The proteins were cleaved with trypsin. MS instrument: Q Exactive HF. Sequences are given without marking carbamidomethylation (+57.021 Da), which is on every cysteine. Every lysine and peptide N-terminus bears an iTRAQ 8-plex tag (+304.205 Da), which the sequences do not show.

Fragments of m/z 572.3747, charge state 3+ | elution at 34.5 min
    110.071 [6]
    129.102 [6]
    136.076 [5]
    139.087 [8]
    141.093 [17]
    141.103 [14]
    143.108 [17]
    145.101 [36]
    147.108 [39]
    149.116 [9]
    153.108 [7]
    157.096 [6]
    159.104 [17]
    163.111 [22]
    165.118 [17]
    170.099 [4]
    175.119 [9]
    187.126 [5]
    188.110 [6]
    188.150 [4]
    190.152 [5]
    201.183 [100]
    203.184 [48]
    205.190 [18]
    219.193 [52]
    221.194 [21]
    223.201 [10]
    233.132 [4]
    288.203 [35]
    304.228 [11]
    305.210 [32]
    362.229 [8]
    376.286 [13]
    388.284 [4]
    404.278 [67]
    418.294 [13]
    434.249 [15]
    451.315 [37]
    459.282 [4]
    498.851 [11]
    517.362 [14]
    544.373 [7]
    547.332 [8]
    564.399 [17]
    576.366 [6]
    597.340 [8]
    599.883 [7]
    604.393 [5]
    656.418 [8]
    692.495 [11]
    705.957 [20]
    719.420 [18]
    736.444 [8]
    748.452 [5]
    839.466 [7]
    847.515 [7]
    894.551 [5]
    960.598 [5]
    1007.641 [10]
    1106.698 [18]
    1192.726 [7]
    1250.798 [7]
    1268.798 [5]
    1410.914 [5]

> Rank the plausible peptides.
1. VLSDKLK: 99%

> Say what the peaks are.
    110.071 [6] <none>
    129.102 [6] <none>
    136.076 [5] <none>
    139.087 [8] <none>
    141.093 [17] <none>
    141.103 [14] <none>
    143.108 [17] <none>
    145.101 [36] <none>
    147.108 [39] <none>
    149.116 [9] <none>
    153.108 [7] <none>
    157.096 [6] <none>
    159.104 [17] <none>
    163.111 [22] <none>
    165.118 [17] <none>
    170.099 [4] <none>
    175.119 [9] <none>
    187.126 [5] <none>
    188.110 [6] <none>
    188.150 [4] <none>
    190.152 [5] <none>
    201.183 [100] <none>
    203.184 [48] <none>
    205.190 [18] <none>
    219.193 [52] <none>
    221.194 [21] <none>
    223.201 [10] <none>
    233.132 [4] <none>
    288.203 [35] <none>
    304.228 [11] <none>
    305.210 [32] <whole tag>
    362.229 [8] <none>
    376.286 [13] <a1>
    388.284 [4] <none>
    404.278 [67] <b1>
    418.294 [13] <none>
    434.249 [15] <none>
    451.315 [37] <y1>
    459.282 [4] <none>
    498.851 [11] <y3++>
    517.362 [14] <b2>
    544.373 [7] <none>
    547.332 [8] <none>
    564.399 [17] <y2>
    576.366 [6] <b5++>
    597.340 [8] <none>
    599.883 [7] <y5++>
    604.393 [5] <b3>
    656.418 [8] <y6++>
    692.495 [11] <none>
    705.957 [20] <none>
    719.420 [18] <b4>
    736.444 [8] <none>
    748.452 [5] <none>
    839.466 [7] <none>
    847.515 [7] <none>
    894.551 [5] <none>
    960.598 [5] <none>
    1007.641 [10] <none>
    1106.698 [18] <none>
    1192.726 [7] <none>
    1250.798 [7] <none>
    1268.798 [5] <none>
    1410.914 [5] <none>

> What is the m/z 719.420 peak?
It is b4 at m/z 719.420: the first 4 residues (VLSD), charge 1+.

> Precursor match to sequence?
Referenced to the computed m/z of 572.3780, the error is -5.7 ppm.

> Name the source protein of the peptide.
Tropomyosin 1 (TPM1, A0A452FD11), residues 227 to 233; the same sequence is also encoded elsewhere (other genes: 1).

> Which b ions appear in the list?
b1, b2, b3, b4 and b5.